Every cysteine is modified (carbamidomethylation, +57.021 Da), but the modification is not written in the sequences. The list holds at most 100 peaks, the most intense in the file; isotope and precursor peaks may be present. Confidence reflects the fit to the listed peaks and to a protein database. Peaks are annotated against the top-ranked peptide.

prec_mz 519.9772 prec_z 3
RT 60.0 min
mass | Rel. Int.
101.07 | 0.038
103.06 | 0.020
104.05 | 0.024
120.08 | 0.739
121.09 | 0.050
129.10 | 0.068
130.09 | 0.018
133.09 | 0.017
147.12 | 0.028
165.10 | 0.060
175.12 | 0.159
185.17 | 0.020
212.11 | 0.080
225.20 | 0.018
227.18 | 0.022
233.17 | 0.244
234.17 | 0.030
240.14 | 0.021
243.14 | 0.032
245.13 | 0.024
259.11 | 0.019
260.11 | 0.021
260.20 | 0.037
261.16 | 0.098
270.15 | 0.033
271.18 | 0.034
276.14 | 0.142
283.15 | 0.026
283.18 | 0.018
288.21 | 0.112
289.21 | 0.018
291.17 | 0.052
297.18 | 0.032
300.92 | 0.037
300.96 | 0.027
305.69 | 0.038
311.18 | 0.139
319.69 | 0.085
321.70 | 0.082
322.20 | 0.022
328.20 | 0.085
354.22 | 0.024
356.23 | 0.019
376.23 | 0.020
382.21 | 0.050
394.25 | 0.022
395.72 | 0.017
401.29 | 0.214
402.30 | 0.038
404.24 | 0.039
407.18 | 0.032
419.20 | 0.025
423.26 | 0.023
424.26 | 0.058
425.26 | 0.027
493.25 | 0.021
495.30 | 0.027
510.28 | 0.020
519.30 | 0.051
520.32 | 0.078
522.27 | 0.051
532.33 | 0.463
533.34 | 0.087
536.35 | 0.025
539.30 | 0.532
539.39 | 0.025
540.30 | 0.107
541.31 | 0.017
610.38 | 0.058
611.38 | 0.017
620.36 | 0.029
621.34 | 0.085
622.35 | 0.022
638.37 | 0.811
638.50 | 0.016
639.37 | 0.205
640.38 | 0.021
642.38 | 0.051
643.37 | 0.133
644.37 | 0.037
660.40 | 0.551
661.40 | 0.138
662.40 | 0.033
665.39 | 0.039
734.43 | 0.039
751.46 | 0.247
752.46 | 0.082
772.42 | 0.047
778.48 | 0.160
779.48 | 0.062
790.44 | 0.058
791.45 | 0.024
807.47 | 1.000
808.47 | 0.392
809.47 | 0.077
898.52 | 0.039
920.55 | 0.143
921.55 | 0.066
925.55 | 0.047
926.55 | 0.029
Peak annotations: y1 +R (175.12); y2 +L (288.21); y3 +L (401.29); y4 +M (532.33); y5 +Q (660.40); y6 +F (807.47); y6^2 (404.24); y7 +L (920.55); b3 +KQA (328.20); b5 +PN (539.30); b5^2 (270.15); b6 +V (638.37); b6^2 (319.69); b7 +L (751.46); b7^2 (376.23); y2-NH3 (271.18); y5-NH3 (643.37); y6-NH3 (790.44); y6-NH3^2 (395.72); b2-NH3 (240.14); b3-NH3 (311.18); b5-NH3 (522.27); b6-H2O (620.36); b6-NH3 (621.34); b7-NH3 (734.43); a6 (610.38); int(PN) (212.11); int(LL) (227.18); int(LF-CO) (233.17); int(ML) (245.13); int(QM) (260.11); int(LF) (261.16); int(FQ) (276.14); int(APN) (283.15); int(APNV) (382.21); int(FQM) (407.18); int(PNVL) (424.26); immonium Q (101.07); immonium M (104.05); immonium F (120.08); immonium F+i (121.09); int(LF-CO)+i (234.17); y2+i (289.21); y3+i (402.30); y4+i (533.34); b5+i (540.30); b5+2i (541.31); a6+i (611.38); b6-NH3+i (622.35); b6+i (639.37); y5-NH3+i (644.37); y5+i (661.40); b7+i (752.46); y6-NH3+i (791.45); y6+i (808.47); y6+2i (809.47); y7+i (921.55)
Putative peptide: KQAPNVLFQMLLR [almost certain]
Calculated monoisotopic mass: 1556.8861 Da
Error: +15.2 ppm
Intensity explained: 84%

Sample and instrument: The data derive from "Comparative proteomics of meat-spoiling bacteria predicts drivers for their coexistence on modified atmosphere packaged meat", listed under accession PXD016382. Sample conditions: material: bacterial cells; medium: meat simulation medium; time: exponential growth phase. Protease used: trypsin. Tandem mass spectra were obtained on Q Exactive HF-X by means of HCD fragmentation.